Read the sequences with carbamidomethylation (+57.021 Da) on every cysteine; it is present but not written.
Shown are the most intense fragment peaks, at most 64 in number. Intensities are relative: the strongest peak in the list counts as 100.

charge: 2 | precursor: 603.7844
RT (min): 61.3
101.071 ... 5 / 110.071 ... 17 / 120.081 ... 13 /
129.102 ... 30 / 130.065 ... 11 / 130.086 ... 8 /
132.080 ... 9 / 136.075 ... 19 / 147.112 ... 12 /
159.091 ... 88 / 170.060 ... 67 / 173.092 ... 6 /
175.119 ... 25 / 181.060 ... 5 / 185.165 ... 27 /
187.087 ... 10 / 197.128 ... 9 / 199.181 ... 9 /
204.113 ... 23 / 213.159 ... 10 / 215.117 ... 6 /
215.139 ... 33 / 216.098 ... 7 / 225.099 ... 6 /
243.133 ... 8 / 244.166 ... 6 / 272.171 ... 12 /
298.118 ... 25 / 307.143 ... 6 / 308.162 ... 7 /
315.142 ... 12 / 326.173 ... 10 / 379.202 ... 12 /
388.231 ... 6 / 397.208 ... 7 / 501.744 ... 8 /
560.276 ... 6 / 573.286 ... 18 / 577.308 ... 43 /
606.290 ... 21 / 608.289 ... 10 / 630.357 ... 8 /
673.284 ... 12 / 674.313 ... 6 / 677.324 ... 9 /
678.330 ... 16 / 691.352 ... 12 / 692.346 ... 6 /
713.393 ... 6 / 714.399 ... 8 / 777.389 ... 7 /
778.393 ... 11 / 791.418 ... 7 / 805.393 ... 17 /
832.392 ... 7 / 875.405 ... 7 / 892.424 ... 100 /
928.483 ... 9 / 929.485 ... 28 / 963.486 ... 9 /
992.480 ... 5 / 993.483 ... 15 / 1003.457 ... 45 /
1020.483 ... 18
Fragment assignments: imm(Q) (101.071), imm(F) (120.081), imm(W) (159.091), y_1 (175.119), internal QS (216.098), b_2-17 (298.118), b_2 (315.142), y_9-18^2 (501.744), y_5-17 (560.276), y_5 (577.308), y_6 (691.352), y_7 (805.393), y_8-17 (875.405), y_8 (892.424), y_9-17 (1003.457), y_9 (1020.483)
Possible peptides:
- WQSNNPTGFR (prob. 99%)
Precursor error: -2.9 ppm
Measured neutral mass: 1205.554 Da
Order not fixed by the main ion series: P6-F9
Another precursor seems to contribute: VLSQM[Oxidation]ELNVR [z=2] - b_2 (213.159), y_3 (388.231), y_5 (630.357), y_6 (777.389), y_8 (992.480)

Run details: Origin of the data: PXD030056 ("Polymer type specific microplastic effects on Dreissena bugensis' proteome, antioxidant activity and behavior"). Biological source: Dreissena rostriformis bugensis. Sample conditions: material: digestive gland. Digestion of the proteins employed trypsin. Spectra were acquired on Q Exactive HF-X.